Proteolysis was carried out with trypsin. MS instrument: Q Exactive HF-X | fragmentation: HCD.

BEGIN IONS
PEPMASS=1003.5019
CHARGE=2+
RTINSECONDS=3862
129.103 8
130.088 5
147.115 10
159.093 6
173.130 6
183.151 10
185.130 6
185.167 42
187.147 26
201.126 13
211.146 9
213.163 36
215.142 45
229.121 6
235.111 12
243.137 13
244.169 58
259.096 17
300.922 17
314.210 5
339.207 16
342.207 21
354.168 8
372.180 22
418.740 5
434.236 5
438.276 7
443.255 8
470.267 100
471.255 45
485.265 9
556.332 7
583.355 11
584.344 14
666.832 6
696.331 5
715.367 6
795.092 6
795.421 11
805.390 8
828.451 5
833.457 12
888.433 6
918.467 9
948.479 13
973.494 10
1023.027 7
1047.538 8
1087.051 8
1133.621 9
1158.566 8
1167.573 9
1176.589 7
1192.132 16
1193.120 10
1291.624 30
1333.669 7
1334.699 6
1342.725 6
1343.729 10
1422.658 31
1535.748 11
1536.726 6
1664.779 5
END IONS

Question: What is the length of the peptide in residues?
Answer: Residues: 17.

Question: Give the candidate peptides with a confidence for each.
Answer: VIEELMDT(+27.99)VDSYIPEPK 90%

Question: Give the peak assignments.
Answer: y1 at 147.115, y2 at 244.169, y4 at 470.267, y5 at 583.355, y7 at 833.457, y8 at 948.479, y9 at 1047.538, y10 at 1176.589, y11 at 1291.624, y12 at 1422.658, y13 at 1535.748, y14 at 1664.779, b2 at 213.163, b3 at 342.207, b4 at 471.255, b5 at 584.344, b6 at 715.367, b13 at 1536.726, y1-H2O at 129.103, y1-NH3 at 130.088, y10-H2O at 1158.566, y15-H2O++ at 888.433, a2 at 185.167, a3 at 314.210, a4 at 443.255, int. IP-CO at 183.151, int. T(+27.99)V-CO at 201.126, int. IP at 211.146, int. IE-CO at 215.142, int. T(+27.99)V at 229.121, int. IE at 243.137, int. EE at 259.096, int. IEE-H2O at 354.168, int. IEE at 372.180, int. IEEL at 485.265

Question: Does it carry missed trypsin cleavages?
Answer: No missed cleavages.

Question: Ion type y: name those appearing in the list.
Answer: y1, y2, y4, y5, y7, y8, y9, y10, y11, y12, y13 and y14.

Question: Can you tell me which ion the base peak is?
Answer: At m/z 470.267: y4, corresponding to the last 4 residues (PEPK), charge 1+.